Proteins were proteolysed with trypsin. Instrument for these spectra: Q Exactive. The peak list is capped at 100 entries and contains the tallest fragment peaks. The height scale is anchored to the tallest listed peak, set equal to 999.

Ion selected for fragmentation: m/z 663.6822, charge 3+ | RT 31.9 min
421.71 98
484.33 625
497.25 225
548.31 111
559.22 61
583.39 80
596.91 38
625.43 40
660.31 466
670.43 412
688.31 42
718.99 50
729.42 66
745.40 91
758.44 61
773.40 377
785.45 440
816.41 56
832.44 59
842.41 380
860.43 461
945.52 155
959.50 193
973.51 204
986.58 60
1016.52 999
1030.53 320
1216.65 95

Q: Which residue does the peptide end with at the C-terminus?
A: Arginine, symbol R.

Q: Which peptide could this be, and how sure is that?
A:
1. RNPEYISLGC[+71.0371]DSVPVLR (very likely)

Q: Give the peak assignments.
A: 1016.52: y9, 484.33: y4, 660.31: b5, 860.43: b7, 785.45: y7, 670.43: y6, 842.41: b7-H2O, 773.40: b6, 1030.53: b9, 497.25: b4, 973.51: b8, 959.50: y8, 945.52: a8, 421.71: b7-H2O 2+, 1216.65: y11, 745.40: a6, 583.39: y5, 832.44: a7

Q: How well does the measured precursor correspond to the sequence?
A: m/z (calc) = 663.6789; error = +4.9 ppm.